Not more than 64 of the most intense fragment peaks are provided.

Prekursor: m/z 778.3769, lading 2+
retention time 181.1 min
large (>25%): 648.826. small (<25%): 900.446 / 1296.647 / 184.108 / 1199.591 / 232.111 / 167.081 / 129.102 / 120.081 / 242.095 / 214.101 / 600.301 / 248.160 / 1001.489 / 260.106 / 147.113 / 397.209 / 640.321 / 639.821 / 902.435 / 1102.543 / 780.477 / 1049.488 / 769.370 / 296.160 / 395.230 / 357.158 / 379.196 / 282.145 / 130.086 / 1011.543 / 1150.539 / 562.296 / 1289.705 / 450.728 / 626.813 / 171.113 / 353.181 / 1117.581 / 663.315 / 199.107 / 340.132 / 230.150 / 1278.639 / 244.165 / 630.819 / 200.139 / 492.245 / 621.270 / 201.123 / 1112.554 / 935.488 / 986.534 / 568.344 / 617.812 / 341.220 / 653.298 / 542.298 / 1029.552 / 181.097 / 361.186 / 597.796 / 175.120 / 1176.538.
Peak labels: 147.113 = y1 +K, 248.160 = y2 +T, 395.230 = y3 +F, 542.298 = y4 +F, 900.446 = y8, 450.728 = y8 2+, 1001.489 = y9 +T, 1102.543 = y10 +T, 1199.591 = y11 +P, 600.301 = y11 2+, 1296.647 = y12 +P, 648.826 = y12 2+, 260.106 = b2 +QM, 357.158 = b3 +P, 129.102 = y1-H2O, 130.086 = y1-NH3, 230.150 = y2-H2O, 492.245 = y9-H2O 2+, 1278.639 = y12-H2O, 639.821 = y12-H2O 2+, 242.095 = b2-H2O, 340.132 = b3-NH3, 232.111 = a2, 769.370 = parent-H2O 2+, 171.113 = int(PT-CO), 181.097 = int(PT-H2O), 199.107 = int(PT), 296.160 = int(PPT), 397.209 = int(PPTT), 120.081 = Imm-F, 640.321 = y12-H2O 2+ isotope
Candidates:
1. QMPPTTPSSSFFTK (prob. 99%)
Modified residues: none | Chemical formula: C70H106N16O22S | Backbone bonds with an ion: 9 of 13 | Taxon: Homo sapiens | Precursor neutral mass: 1554.739 Da

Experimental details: The sample under study is from Homo sapiens. Precursors were fragmented using HCD.